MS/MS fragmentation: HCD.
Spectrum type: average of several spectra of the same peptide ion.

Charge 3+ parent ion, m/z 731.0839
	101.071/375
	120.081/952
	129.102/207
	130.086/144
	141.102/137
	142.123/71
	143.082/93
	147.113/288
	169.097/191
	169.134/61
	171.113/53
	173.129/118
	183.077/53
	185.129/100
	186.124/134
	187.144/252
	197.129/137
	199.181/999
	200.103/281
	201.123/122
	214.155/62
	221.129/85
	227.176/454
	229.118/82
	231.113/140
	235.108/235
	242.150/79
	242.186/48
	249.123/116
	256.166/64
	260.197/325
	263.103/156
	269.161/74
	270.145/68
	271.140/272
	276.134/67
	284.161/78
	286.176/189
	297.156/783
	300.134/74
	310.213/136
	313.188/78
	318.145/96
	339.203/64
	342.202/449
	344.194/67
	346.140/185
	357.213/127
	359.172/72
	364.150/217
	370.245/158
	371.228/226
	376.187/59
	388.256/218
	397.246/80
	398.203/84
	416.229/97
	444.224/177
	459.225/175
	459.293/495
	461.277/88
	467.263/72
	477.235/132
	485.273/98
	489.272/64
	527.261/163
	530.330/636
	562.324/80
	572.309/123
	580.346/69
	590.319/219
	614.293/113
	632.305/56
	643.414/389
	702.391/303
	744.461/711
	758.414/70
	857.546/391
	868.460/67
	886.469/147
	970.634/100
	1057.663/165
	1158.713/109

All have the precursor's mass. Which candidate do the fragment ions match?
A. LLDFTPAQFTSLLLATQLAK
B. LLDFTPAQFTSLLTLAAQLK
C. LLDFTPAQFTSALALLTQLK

LLDFTPAQFTSLLTLAAQLK, choice B.

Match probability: 0.99
Annotation: immonium Q at 101.071; immonium F at 120.081; y1-H2O+ at 129.102; y1-NH3+ at 130.086; int PA-CO at 141.102; int AA at 143.082; y1+ at 147.113; int PA at 169.097; int SL-CO at 173.129; int LA at 185.129; a2+ at 199.181; int AQ at 200.103; int SL at 201.123; int QL-CO at 214.155; int FT-CO at 221.129; b2+ at 227.176; int LD at 229.118; int FT-H2O at 231.113; int DF-CO at 235.108; int QL at 242.150; y2-H2O+ at 242.186; int FT at 249.123; int LAA at 256.166; y2+ at 260.197; int DF at 263.103; int TPA at 270.145; int AAQ at 271.140; int QF at 276.134; int TLA at 286.176; int PAQ at 297.156; int AQL at 313.188; b3+ at 342.202; int DFT-H2O at 346.140; int TLAA at 357.213; int DFT at 364.150; y3-H2O+ at 370.245; y3-NH3+ at 371.228; int LDF at 376.187; y3+ at 388.256; int TPAQ at 398.203; int PAQF at 444.224; y4+ at 459.293; a4+ at 461.277; int LDFT at 477.235; b4+ at 489.272; y5+ at 530.330; a5+ at 562.324; b5-H2O+ at 572.309; b5+ at 590.319; int PAQFTS at 632.305; y6+ at 643.414; y7+ at 744.461; b7+ at 758.414; y8+ at 857.546; b8-H2O+ at 868.460; b8+ at 886.469; y9+ at 970.634; y10+ at 1057.663; y11+ at 1158.713